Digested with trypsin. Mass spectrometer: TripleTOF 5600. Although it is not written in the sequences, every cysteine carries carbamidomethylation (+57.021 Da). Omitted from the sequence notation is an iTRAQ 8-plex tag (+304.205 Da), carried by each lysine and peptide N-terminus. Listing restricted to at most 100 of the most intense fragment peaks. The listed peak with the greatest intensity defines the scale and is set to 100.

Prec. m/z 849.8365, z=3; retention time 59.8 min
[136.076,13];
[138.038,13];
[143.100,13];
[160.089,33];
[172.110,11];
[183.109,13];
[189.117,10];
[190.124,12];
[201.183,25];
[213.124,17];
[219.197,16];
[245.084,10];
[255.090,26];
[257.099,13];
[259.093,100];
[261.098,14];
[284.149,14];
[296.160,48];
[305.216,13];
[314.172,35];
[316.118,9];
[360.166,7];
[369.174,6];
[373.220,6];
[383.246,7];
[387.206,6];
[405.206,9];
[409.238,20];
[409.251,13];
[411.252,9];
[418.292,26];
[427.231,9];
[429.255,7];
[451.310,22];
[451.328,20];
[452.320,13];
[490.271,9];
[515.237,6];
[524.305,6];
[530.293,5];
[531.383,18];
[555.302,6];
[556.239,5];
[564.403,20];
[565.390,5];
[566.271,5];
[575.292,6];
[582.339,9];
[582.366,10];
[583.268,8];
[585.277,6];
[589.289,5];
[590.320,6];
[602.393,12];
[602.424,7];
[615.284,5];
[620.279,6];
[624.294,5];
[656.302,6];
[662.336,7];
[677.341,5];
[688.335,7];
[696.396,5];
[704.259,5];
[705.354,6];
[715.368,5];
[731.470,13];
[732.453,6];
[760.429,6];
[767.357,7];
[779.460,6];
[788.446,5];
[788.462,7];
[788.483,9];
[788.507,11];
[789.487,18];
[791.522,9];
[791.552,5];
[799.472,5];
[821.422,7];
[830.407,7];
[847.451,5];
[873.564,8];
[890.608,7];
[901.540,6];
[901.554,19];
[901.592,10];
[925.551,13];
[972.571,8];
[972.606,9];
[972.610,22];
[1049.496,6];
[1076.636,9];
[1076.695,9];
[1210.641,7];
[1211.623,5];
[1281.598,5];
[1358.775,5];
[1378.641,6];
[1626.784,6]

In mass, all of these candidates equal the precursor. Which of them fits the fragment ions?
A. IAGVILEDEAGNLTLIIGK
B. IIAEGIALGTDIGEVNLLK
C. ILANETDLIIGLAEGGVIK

IIAEGIALGTDIGEVNLLK, listed as B.

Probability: 0.99
Peak labels: b_1 (418.292); y_1 (451.310); b_2 (531.383); y_2 (564.403); b_3 (602.424); b_4 (731.470); y_12-18^2+ (779.460); y_12^2+ (788.462); b_5 (788.483); y_4 (791.522); y_5-17 (873.564); y_5 (890.608); b_6 (901.554); b_7 (972.606); b_11 (1358.775)